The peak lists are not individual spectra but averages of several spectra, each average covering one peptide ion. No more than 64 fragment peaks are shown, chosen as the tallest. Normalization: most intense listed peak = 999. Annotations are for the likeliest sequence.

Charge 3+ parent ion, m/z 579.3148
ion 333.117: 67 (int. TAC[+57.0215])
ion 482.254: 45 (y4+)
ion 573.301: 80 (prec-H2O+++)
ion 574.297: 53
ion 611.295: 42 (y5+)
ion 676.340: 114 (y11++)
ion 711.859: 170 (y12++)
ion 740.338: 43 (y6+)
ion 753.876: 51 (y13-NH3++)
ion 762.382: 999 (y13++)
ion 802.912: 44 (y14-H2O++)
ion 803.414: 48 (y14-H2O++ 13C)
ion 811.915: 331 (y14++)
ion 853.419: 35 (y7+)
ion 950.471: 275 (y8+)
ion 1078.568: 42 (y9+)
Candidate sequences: {"IVTAC[+57.0215]LKPLEEFTSK": "99%"}
Mods: carbamidomethylation on C5 | Calculated mass: 1734.9226 Da | Explained intensity: 98% | Cleavages seen: 10 of 14

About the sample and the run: Sample organism: Zea mays. Fragmentation was carried out by CID.